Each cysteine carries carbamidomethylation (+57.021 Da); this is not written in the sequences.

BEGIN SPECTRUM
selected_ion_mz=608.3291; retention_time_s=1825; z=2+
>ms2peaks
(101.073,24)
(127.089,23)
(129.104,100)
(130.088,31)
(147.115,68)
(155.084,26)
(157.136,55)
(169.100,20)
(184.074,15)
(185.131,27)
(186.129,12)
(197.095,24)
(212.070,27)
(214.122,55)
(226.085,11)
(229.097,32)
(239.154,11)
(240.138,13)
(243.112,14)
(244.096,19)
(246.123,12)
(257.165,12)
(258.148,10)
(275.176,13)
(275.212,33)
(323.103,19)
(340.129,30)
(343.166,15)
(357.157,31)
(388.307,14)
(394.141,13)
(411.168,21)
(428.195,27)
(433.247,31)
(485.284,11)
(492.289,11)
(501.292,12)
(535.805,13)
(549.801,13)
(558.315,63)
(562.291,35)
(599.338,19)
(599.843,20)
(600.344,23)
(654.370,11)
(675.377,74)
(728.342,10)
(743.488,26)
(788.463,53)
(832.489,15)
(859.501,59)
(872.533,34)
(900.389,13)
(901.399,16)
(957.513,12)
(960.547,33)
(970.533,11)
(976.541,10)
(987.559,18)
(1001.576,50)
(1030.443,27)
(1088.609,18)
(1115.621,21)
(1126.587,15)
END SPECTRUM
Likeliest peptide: NNQAIIESAQK
Est. probability: 0.99
Mods: none
Formula: C50H86N16O19
Precursor error: +14.9 ppm
Bonds covered: 8 of 10
From protein: Nuclease SbcCD subunit C (CKN69_09355, A0A7Z8CXX8)
Position in protein: 840-850
Observed mass: 1214.644 Da
Order not shown by the fragments: S8-A9
Ions assigned: 101.073 = immonium Q, 129.104 = y1-H2O, 130.088 = y1-NH3, 147.115 = y1, 212.070 = b2-NH3, 229.097 = b2, 257.165 = y2-H2O, 258.148 = y2-NH3, 275.176 = y2, 340.129 = b3-NH3, 357.157 = b3, 411.168 = b4-NH3, 428.195 = b4, 433.247 = y4, 485.284 = y9-H2O^2, 562.291 = y5, 654.370 = b6, 675.377 = y6, 788.463 = y7, 859.501 = y8, 970.533 = y9-NH3, 987.559 = y9
Probably mixed in: VNEENQLLKK/2 at m/z 607.85, with 214.122 = b2, 275.212 = y2, 343.166 = b3, 743.488 = y6, 872.533 = y7, 1001.576 = y8, 1115.621 = y9

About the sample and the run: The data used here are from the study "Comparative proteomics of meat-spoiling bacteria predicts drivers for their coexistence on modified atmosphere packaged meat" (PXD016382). Sample details: material: bacterial cells; medium: meat simulation medium; time: exponential growth phase. Proteins were digested with trypsin. Fragment spectra were generated by HCD and measured on Q Exactive HF-X.